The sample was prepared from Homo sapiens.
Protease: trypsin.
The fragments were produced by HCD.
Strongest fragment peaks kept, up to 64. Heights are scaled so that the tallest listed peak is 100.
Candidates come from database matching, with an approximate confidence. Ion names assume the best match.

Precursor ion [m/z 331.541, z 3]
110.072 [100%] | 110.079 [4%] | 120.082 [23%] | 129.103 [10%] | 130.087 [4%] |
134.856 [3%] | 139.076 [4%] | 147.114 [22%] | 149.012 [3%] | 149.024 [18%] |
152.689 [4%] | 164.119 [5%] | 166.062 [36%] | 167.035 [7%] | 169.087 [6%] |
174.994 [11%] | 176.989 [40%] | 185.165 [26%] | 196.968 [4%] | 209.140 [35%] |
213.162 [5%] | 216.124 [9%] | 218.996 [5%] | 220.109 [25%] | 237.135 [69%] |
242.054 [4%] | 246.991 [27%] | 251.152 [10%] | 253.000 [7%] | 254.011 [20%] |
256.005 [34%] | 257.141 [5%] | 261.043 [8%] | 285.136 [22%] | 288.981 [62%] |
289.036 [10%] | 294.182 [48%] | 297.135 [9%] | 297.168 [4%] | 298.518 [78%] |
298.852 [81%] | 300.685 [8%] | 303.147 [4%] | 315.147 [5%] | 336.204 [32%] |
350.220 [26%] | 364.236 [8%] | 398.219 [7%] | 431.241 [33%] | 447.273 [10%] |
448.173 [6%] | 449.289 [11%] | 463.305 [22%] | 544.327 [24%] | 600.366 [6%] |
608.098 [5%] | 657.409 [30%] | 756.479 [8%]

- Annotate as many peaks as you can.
  110.072,imm. H
120.082,imm. F
129.103,y1-18
130.087,y1-17
147.114,y1
185.165,int VI-28
209.140,a2
213.162,int VI
216.124,y3^2
237.135,b2
251.152,int LH
257.141,int HF-28
285.136,int HF
294.182,y2
298.518,y7^3
298.852,y7^3+i
336.204,b3
350.220,b6^2
364.236,int ILH
398.219,int LHF
431.241,y3
447.273,y7^2
449.289,b4
463.305,int HVIL
544.327,y4
657.409,y5
756.479,y6

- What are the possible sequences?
  VHVILHFK
Estimated confidence: 99%